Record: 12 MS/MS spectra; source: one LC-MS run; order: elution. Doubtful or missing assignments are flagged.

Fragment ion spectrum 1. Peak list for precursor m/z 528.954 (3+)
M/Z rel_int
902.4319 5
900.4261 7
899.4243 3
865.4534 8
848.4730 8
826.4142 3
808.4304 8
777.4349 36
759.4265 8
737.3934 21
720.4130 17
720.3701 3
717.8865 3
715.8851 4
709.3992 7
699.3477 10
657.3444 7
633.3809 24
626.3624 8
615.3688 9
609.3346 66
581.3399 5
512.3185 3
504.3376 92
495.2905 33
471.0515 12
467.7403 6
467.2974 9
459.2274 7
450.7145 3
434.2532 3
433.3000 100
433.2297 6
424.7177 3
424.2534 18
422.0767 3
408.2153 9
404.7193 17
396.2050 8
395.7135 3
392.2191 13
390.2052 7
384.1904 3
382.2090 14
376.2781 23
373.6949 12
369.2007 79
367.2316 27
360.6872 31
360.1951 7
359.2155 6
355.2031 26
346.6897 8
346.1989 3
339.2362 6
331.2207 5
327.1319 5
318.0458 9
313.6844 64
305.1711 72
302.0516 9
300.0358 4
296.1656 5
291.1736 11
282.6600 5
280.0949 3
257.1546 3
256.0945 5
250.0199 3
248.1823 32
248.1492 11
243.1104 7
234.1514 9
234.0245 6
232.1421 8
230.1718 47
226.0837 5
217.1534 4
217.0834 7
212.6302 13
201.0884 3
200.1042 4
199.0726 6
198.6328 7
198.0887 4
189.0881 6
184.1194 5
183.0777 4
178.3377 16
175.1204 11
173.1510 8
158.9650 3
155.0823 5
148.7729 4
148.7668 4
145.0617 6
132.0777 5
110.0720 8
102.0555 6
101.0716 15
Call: (+229.16)-HGANQAGSEAGK(+229.16) (99%)
Formula: C60[13C]8H111N19[15N]2O22; Monoisotopic mass: 1583.8422 Da; Protein: Suprabasin (SBSN, Q6UWP8); Species: Homo sapiens; Termini: one end was not made by the enzyme; Residues the ladder does not order: none
Assigned peaks:
imm. Q	101.0716
imm. E	102.0555
imm. H	110.0720
internal-GS	145.0617
internal-EA-H2O	183.0777
b1++	184.1194
internal-SE-CO	189.0881
internal-SE-H2O	199.0726
internal-QA	200.1042
internal-EA	201.0884
b2++	212.6302
internal-SE	217.0834
y2++	217.1534
tag ion	230.1718
internal-NQ	243.1104
b3++	248.1492
b4-H2O++	296.1656
b4++	305.1711
a1	339.2362
b5-H2O++	360.1951
b5-NH3++	360.6872
b1	367.2316
b5++	369.2007
y1	376.2781
b6-H2O++	395.7135
b6-NH3++	396.2050
b6++	404.7193
b2	424.2534
b7-NH3++	424.7177
b7++	433.2297
y2	433.3000
a3	467.2974
b8-H2O++	467.7403
b3	495.2905
y3	504.3376
a4	581.3399
b4	609.3346
y4-H2O	615.3688
y4	633.3809
a5	709.3992
b5-NH3	720.3701
y5	720.4130
b5	737.3934
y6-H2O	759.4265
y6	777.4349
b6	808.4304
y7	848.4730
b7	865.4534

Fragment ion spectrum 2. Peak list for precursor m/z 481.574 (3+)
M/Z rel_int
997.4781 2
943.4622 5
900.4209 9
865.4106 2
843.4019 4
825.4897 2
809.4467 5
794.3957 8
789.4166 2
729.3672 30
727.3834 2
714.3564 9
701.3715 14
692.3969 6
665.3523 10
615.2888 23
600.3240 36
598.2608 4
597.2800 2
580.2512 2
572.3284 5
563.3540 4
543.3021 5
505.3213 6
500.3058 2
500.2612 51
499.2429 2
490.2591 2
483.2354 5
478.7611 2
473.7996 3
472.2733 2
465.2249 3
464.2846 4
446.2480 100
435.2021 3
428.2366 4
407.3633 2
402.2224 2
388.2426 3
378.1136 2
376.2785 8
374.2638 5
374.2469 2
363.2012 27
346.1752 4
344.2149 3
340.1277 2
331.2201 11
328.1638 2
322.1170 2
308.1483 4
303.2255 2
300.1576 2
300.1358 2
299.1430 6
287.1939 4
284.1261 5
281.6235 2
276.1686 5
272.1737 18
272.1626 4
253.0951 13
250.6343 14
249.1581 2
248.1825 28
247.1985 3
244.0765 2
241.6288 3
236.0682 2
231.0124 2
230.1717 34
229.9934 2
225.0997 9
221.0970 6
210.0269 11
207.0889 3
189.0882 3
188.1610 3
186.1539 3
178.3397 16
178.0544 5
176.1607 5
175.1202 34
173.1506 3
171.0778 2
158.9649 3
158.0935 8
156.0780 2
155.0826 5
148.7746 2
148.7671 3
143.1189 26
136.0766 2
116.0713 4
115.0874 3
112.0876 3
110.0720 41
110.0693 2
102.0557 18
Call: (+229.16)-TDPGEVDHSTR (99%)
Formula: C56[13C]4H96N17[15N]O23; Monoisotopic mass: 1441.7000 Da; Protein: Seizure 6-like protein (SEZ6L, Q9BYH1); Species: Homo sapiens; Termini: one end was not made by the enzyme; Residues the ladder does not order: none
Assigned peaks:
imm. E	102.0557
imm. H	110.0720
imm. R-NH3	112.0876
internal-PG	155.0826
y1-NH3	158.0935
internal-ST-H2O	171.0778
y1	175.1202
internal-ST	189.0882
internal-HS-H2O	207.0889
internal-HS	225.0997
tag ion	230.1717
y4-H2O++	241.6288
y4++	250.6343
internal-DH	253.0951
y2	276.1686
internal-PGE	284.1261
y5-H2O++	299.1430
a1	303.2255
y5++	308.1483
internal-DHS-H2O	322.1170
b1	331.2201
internal-DHS	340.1277
y3-NH3	346.1752
y3	363.2012
b2-H2O	428.2366
b2	446.2480
y4-NH3	483.2354
y9++	499.2429
y4	500.2612
b3	543.3021
a4	572.3284
y5-H2O	597.2800
y5-NH3	598.2608
b4	600.3240
y5	615.2888
a5	701.3715
y6	714.3564
b5	729.3672
y7	843.4019
y8	900.4209
b7	943.4622
y9	997.4781

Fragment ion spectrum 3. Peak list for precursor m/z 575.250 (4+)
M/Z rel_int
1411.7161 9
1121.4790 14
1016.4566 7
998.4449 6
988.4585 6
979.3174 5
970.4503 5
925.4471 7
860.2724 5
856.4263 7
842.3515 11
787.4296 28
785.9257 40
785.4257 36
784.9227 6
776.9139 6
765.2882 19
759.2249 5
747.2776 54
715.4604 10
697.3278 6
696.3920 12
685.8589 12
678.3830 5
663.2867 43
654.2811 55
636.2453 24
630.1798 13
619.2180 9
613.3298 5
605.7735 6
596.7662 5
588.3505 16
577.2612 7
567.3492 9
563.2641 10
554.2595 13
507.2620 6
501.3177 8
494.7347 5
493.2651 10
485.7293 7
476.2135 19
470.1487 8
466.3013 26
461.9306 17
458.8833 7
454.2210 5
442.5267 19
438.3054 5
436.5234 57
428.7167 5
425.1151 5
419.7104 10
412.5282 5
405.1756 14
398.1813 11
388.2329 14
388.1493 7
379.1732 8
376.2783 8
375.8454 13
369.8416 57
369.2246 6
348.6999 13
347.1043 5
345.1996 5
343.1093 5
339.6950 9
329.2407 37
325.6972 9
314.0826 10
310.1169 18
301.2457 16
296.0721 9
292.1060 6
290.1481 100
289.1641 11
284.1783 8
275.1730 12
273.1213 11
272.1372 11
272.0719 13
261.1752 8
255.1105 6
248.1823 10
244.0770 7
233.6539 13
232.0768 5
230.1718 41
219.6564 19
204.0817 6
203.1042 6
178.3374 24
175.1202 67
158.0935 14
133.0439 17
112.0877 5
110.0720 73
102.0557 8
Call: unknown

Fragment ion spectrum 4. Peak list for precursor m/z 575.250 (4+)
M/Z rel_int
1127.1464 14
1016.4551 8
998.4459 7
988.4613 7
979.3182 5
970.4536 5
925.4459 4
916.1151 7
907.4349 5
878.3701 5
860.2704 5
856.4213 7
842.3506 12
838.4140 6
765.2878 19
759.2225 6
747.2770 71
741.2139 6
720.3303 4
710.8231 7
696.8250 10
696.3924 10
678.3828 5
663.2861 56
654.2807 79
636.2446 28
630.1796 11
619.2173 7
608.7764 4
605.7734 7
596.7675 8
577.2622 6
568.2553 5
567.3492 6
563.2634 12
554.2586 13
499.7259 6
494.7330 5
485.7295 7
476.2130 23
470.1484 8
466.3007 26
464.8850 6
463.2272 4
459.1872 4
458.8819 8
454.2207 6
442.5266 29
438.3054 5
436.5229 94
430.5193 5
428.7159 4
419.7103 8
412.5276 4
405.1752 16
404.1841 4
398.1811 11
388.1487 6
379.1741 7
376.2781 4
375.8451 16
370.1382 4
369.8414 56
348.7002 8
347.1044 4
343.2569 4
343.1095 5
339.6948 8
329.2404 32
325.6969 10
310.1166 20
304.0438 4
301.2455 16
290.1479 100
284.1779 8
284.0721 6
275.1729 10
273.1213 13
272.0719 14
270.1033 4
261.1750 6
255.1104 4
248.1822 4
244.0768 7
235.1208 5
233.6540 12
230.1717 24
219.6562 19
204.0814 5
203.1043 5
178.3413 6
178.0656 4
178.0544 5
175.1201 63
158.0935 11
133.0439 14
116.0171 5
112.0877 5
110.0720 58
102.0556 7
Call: (+229.16)-VHTEC(+57.02)C(+57.02)HGD(-18.01)LLEC(+57.02)ADDR (70%); or (+229.16)-VHTE(-18.01)C(+57.02)C(+57.02)HGDLLEC(+57.02)ADDR (15%); or something else (15%)
Localization is not certain.
Protein: Albumin (ALB, P02768); Species: Homo sapiens
Assigned peaks under the best match:
imm. E	102.0556
imm. H	110.0720
imm. R-NH3	112.0877
imm. C(cam)	133.0439
y1-NH3	158.0935
y1	175.1201
tag ion	230.1717
b2++	233.6540
y2-NH3	273.1213
b3-H2O++	275.1729
b3++	284.1779
y2	290.1479
a1	301.2455
y5-NH3++	310.1166
b1	329.2404
b4-H2O++	339.6948
internal-C(+57.02)AD	347.1044
b4++	348.7002
y3-NH3	388.1487
b8+++	404.1841
y3	405.1752
b5-H2O++	419.7103
b5++	428.7159
b9+++	436.5229
a2	438.3054
y4-NH3	459.1872
b2	466.3007
y4	476.2130
b6-H2O++	499.7259
b3	567.3492
b7-H2O++	568.2553
b7++	577.2622
b8-H2O++	596.7675
b8++	605.7734
y5-NH3	619.2173
y5	636.2446
b9++	654.2807
b4-H2O	678.3828
b4	696.3924
b10++	710.8231
y6-H2O	747.2770
y6	765.2878
b5-H2O	838.4140
b5	856.4213
y7	878.3701
a6	988.4613
b6-H2O	998.4459
b6	1016.4551

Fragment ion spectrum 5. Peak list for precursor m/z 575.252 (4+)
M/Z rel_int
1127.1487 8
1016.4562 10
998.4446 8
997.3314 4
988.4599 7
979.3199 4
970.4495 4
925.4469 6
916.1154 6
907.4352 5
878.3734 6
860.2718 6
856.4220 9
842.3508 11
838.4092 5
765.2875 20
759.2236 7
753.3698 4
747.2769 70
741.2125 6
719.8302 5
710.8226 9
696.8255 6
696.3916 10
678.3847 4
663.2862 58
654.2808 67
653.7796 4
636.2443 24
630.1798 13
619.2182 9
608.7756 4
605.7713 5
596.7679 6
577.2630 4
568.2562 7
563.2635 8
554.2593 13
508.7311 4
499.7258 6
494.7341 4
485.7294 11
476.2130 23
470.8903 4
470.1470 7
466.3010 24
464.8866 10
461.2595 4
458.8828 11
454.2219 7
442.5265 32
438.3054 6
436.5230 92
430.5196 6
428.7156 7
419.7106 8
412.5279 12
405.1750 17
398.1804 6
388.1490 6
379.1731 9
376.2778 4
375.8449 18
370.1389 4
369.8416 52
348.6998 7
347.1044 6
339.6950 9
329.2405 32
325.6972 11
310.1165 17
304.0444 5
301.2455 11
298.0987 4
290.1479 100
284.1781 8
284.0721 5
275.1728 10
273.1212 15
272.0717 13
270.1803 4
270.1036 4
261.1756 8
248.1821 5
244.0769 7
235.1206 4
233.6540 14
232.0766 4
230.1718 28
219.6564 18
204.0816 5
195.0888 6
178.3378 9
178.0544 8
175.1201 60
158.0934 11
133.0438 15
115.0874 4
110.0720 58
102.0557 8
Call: (+229.16)-VHTEC(+57.02)C(+57.02)HGD(-18.01)LLEC(+57.02)ADDR (80%); or something else (20%)
Assigned peaks:
imm. E	102.0557
imm. H	110.0720
imm. C(cam)	133.0438
y1-NH3	158.0934
y1	175.1201
internal-HG	195.0888
internal-C(+57.02)A-CO	204.0816
tag ion	230.1718
internal-C(+57.02)A	232.0766
b2++	233.6540
internal-C(+57.02)H-CO	270.1036
y2-NH3	273.1212
b3-H2O++	275.1728
b3++	284.1781
y2	290.1479
internal-C(+57.02)H	298.0987
a1	301.2455
y5-NH3++	310.1165
b1	329.2405
b4-H2O++	339.6950
internal-C(+57.02)AD	347.1044
b4++	348.6998
y3-NH3	388.1490
y3	405.1750
b5-H2O++	419.7106
b5++	428.7156
b9+++	436.5230
a2	438.3054
b2	466.3010
y4	476.2130
b6-H2O++	499.7258
b6++	508.7311
b7-H2O++	568.2562
b7++	577.2630
b8-H2O++	596.7679
b8++	605.7713
y5-NH3	619.2182
y5	636.2443
b9++	654.2808
b4-H2O	678.3847
b4	696.3916
b10++	710.8226
y6-H2O	747.2769
y6	765.2875
b5-H2O	838.4092
b5	856.4220
y7	878.3734
a6	988.4599
b6-H2O	998.4446
b6	1016.4562

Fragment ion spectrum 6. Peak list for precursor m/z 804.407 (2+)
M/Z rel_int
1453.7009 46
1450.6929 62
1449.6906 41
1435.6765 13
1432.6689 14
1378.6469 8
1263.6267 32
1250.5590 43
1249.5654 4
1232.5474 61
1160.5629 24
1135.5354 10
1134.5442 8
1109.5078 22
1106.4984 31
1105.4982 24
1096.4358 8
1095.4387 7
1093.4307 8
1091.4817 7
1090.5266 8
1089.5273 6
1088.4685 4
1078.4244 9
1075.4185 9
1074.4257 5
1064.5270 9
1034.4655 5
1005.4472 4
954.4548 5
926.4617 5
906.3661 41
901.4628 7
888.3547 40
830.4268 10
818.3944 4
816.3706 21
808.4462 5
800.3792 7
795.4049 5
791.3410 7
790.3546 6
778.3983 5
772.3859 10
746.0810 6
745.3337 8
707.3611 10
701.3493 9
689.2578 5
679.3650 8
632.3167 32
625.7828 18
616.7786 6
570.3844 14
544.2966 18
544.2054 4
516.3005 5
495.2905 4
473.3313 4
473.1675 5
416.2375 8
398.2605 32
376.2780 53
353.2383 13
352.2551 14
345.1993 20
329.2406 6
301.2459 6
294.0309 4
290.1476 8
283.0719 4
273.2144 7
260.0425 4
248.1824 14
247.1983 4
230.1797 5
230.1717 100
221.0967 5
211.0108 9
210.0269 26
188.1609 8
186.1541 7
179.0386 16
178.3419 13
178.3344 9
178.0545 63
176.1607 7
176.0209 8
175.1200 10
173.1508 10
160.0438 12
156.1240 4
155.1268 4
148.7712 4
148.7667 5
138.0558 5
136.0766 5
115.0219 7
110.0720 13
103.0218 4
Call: (+229.16)-DAQYAPGYDK(+229.16) with a sodium ion in place of a proton (+21.982 Da) (unlocalised) (90%)
Protein: Complement factor B (CFB, P00751); Species: Homo sapiens
Assigned peaks:
imm. Y	136.0766
tag ion	230.1717
b1	345.1993
y1	376.2780
b2	416.2375
a3	516.3005
b3	544.2966
y9++	632.3167
a4	679.3650
b4	707.3611
b5	778.3983
parent-H2O++	795.4049
y5	830.4268
y6	901.4628
y7	1064.5270
b9	1232.5474
y9	1263.6267

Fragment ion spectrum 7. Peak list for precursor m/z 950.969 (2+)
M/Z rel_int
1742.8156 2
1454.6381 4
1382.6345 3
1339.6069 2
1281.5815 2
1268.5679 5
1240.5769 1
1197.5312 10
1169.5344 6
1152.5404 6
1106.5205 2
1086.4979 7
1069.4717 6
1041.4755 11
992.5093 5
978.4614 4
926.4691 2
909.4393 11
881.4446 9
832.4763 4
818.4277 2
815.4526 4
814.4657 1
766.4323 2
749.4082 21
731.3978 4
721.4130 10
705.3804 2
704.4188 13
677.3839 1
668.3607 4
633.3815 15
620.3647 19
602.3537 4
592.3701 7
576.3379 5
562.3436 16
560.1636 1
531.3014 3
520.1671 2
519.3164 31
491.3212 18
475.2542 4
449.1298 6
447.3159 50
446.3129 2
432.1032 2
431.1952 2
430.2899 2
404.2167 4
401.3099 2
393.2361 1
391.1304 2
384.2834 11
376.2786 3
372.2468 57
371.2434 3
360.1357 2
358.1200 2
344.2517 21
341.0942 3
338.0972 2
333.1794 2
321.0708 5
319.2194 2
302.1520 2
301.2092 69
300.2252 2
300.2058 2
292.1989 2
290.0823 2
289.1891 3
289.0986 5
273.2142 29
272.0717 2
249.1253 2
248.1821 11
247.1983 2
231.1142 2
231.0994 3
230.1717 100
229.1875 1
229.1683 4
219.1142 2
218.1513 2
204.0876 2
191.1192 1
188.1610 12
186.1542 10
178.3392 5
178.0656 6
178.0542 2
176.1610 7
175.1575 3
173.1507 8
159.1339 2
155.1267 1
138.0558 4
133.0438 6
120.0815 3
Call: (+229.16)-AAFTEC(+57.02)C(+57.02)QAADK(+229.16)A (99%)
Formula: C74[13C]8H131N19[15N]2O26S2; Monoisotopic mass: 1899.9225 Da; Protein: Albumin (ALB, P02768); Species: Homo sapiens; Termini: one end was not made by the enzyme; Residues the ladder does not order: K12-A13
Assigned peaks:
imm. F	120.0815
imm. C(cam)	133.0438
internal-AF-CO	191.1192
internal-AF	219.1142
tag ion	230.1717
internal-TE	231.0994
internal-FT-H2O	231.1142
internal-FT	249.1253
internal-EC(+57.02)-H2O	272.0717
a1	273.2142
internal-C(+57.02)Q	289.0986
internal-EC(+57.02)	290.0823
b1	301.2092
internal-C(+57.02)C(+57.02)	321.0708
a2	344.2517
internal-C(+57.02)QA	360.1357
b2	372.2468
internal-TEC(+57.02)	391.1304
y2-NH3	430.2899
y2	447.3159
internal-C(+57.02)C(+57.02)Q	449.1298
a3	491.3212
b3	519.3164
internal-C(+57.02)C(+57.02)QA	520.1671
y3	562.3436
a4	592.3701
b4-H2O	602.3537
b4	620.3647
y4	633.3815
y5	704.4188
a5	721.4130
b5-H2O	731.3978
b5	749.4082
y6-H2O	814.4657
y6-NH3	815.4526
y6	832.4763
a6	881.4446
b6	909.4393
y7	992.5093
a7	1041.4755
b7	1069.4717
y8	1152.5404
a8	1169.5344
b8	1197.5312
a9	1240.5769
b9	1268.5679
y9	1281.5815
b10	1339.6069
y10	1382.6345
b11	1454.6381

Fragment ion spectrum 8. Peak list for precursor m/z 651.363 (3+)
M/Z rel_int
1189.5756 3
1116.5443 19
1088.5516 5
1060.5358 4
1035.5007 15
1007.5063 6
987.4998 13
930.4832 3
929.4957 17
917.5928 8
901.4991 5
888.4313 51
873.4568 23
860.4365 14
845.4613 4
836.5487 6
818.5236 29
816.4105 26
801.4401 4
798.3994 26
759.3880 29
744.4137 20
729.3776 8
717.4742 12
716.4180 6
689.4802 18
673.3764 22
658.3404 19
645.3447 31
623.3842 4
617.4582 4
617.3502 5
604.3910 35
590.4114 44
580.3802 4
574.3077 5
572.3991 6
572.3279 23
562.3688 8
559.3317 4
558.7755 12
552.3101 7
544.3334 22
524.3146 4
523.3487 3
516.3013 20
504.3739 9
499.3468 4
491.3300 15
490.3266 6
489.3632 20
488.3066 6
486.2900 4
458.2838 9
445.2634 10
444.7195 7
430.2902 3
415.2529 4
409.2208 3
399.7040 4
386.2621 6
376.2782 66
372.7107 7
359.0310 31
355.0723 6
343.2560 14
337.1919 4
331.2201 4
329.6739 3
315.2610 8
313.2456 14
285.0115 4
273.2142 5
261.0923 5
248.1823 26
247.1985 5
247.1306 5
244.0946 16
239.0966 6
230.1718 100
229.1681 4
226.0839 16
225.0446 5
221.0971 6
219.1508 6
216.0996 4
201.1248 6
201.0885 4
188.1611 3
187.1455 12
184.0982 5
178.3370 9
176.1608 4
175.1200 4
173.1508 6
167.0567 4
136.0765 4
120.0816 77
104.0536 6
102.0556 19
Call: (+229.16)-TNAENEFVTIK(+100.02)K(+229.16) (90%)
Formula: C81[13C]8H144N18[15N]2O28; Monoisotopic mass: 1951.0668 Da; Residues the ladder does not order: none
Assigned peaks:
imm. E	102.0556
imm. F	120.0816
tag ion	230.1718
b1	331.2201
y1	376.2782
b2	445.2634
a3	488.3066
b3	516.3013
y2	604.3910
a4	617.3502
b4	645.3447
y3	717.4742
b5	759.3880
y4	818.5236
a6	860.4365
b6	888.4313
y5	917.5928
a7	1007.5063
b7	1035.5007

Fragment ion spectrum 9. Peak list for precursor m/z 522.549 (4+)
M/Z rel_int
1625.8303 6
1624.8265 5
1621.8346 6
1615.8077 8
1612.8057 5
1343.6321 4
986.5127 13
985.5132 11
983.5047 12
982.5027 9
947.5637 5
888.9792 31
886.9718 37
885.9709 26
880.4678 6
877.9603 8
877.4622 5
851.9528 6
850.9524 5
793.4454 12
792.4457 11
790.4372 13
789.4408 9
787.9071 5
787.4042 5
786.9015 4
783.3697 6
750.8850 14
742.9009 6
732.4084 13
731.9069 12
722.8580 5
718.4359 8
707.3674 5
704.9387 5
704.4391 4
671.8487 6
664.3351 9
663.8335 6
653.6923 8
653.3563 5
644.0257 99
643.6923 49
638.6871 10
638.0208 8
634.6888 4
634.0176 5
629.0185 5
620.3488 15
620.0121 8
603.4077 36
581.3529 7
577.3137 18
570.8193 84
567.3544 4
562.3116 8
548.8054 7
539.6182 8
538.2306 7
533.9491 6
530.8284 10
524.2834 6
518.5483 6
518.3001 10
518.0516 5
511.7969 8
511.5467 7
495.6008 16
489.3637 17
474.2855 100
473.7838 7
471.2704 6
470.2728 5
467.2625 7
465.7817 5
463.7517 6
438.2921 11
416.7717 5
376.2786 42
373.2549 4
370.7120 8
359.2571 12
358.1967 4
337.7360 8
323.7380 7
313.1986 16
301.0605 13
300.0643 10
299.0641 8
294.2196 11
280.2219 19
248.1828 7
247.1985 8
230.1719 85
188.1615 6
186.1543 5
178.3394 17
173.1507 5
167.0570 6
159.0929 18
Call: (+229.16)-K(+229.16)SASDLTWDNLK(+229.16) and a sodium ion in place of a proton (+21.982 Da), position not fixed by the fragments (90%)
Protein: Serotransferrin (TF, P02787); Species: Homo sapiens
Assigned peaks:
imm. W	159.0929
tag ion	230.1719
b1++	294.2196
b2++	337.7360
y4++	370.7120
b3++	373.2549
y1	376.2786
b4++	416.7717
y5++	463.7517
b5++	474.2855
y2	489.3637
parent-H2O++++	518.0516
parent-NH3++++	518.3001
parent-NH3++++ isotope	518.5483
b6++	530.8284
internal-LTWD(+21.98)	538.2306
y7-NH3++	562.3116
y7++	570.8193
b7++	581.3529
y3	603.4077
y9++	671.8487
y10++	707.3674
b9++	742.9009
y11++	750.8850
b5	947.5637

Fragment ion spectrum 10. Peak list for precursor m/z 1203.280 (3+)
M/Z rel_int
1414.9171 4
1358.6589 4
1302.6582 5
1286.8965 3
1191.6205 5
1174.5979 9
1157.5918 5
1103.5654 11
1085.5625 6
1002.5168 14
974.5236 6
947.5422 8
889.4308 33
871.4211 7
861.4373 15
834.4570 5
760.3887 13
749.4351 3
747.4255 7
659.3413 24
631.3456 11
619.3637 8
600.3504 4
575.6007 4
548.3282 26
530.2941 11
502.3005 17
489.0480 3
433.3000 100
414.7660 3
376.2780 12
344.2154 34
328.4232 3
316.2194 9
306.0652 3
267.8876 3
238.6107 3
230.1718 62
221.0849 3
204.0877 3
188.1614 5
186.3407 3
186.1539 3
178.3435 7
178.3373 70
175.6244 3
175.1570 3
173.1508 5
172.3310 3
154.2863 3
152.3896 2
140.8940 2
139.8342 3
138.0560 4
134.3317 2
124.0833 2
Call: (+229.16)-NWETEITAQPDGGK(+229.16)TENC(+57.02)AVLSGAAN(+0.98)GK(+229.16) selected as M+1 (90%)
Formula: C145[13C]12H251N38[15N]3O53S; Monoisotopic mass: 3605.8240 Da; Protein: Tetranectin (CLEC3B, P05452); Species: Homo sapiens; Residues the ladder does not order: P10-V20, G23-A24
Assigned peaks:
tag ion	230.1718
a1	316.2194
b1	344.2154
y1	376.2780
y2	433.3000
a2	502.3005
b2	530.2941
y3	548.3282
y4	619.3637
a3	631.3456
b3	659.3413
y6	747.4255
b4	760.3887
y7	834.4570
a5	861.4373
b5-H2O	871.4211
b5	889.4308
y8	947.5422
a6	974.5236
b6	1002.5168
b7-H2O	1085.5625
b7	1103.5654
b8	1174.5979
b9	1302.6582

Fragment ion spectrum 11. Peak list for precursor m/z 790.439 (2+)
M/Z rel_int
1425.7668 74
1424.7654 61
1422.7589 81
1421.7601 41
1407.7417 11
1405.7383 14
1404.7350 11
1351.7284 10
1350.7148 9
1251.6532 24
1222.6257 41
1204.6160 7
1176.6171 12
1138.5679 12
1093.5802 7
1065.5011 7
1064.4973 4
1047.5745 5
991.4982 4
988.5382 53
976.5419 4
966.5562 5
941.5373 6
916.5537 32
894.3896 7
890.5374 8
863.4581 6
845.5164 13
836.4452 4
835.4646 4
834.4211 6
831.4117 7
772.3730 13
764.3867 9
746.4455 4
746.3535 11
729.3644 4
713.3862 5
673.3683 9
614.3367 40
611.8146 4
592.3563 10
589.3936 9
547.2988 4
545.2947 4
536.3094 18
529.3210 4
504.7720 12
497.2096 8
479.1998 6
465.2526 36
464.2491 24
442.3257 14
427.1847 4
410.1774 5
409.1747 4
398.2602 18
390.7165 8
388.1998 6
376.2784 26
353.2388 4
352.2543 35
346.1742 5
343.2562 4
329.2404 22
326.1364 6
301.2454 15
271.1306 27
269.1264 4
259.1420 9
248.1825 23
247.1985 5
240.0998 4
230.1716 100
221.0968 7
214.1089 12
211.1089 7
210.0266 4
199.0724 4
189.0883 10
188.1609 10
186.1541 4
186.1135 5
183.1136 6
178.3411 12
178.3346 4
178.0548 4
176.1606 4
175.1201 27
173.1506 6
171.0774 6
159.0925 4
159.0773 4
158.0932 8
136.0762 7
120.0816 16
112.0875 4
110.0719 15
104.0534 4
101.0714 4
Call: (+229.16)-VLFYVDSEK(+229.16) and a sodium ion in place of a proton (+21.982 Da), position not fixed by the fragments (90%)
Protein: Complement component C7 (C7, P10643); Species: Homo sapiens
Assigned peaks:
imm. F	120.0816
imm. Y	136.0762
tag ion	230.1716
a1	301.2454
b1	329.2404
y1	376.2784
b2	442.3257
b3	589.3936
y3	592.3563
y4	729.3644
b6	988.5382
y6	991.4982
y7	1138.5679
a8	1176.6171
b8	1204.6160
y8	1251.6532

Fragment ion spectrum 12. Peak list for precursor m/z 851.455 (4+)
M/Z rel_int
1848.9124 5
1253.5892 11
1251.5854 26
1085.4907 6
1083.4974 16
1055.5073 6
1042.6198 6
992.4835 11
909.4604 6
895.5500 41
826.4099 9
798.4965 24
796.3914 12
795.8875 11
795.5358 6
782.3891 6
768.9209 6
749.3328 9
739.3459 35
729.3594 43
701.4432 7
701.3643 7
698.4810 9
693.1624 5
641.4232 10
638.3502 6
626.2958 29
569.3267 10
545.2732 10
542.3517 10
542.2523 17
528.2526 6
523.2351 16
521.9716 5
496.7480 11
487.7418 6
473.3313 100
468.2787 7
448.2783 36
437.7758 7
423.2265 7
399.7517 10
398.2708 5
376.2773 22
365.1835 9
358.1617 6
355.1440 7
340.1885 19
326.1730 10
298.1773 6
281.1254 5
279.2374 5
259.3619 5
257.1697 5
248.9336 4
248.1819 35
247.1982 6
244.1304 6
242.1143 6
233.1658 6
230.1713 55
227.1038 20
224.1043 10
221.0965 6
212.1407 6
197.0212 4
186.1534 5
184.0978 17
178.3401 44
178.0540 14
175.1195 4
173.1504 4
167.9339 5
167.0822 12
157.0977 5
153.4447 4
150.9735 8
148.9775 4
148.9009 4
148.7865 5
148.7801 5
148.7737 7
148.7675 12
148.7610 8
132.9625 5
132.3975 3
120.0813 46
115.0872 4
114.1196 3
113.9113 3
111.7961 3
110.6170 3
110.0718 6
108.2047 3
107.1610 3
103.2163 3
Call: (+229.16)-THTC(+57.02)PPC(+57.02)PAPELLGGPSVFLFPPK(+100.02)PK(+229.16) (90%)
Formula: C152[13C]8H246N34[15N]2O41S2; Monoisotopic mass: 3401.7922 Da; Residues the ladder does not order: T1-H2, P6-C7, P8-A9, P10-E11, L13-G15, P16-L20
Assigned peaks:
imm. H	110.0718
imm. F	120.0813
internal-GPS-H2O	224.1043
internal-PE	227.1038
tag ion	230.1713
internal-GPS	242.1143
internal-PK(+100.02)-CO	298.1773
internal-PK(+100.02)	326.1730
internal-PEL	340.1885
internal-C(+57.02)PP	355.1440
b4++	365.1835
y1	376.2773
y4++	399.7517
internal-PPK(+100.02)	423.2265
y5++	448.2783
b2	468.2787
y2	473.3313
internal-PPC(+57.02)PA	523.2351
b7++	542.2523
b3	569.3267
b9++	626.2958
a4	701.3643
y3	701.4432
b4	729.3594
b11++	739.3459
b12++	795.8875
b12++ isotope	796.3914
y4	798.4965
b5	826.4099
y5	895.5500
b15++	909.4604
b17-H2O++	992.4835
y6	1042.6198
a7	1055.5073
b7	1083.4974
b9	1251.5854

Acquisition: Species in the dataset: Homo sapiens and Rattus norvegicus. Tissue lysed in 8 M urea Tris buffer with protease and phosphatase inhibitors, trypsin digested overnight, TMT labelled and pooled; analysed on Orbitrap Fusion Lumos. Proteins were subjected to digestion with trypsin. The measurements used Orbitrap Fusion Lumos as the mass spectrometer and HCD for fragmentation.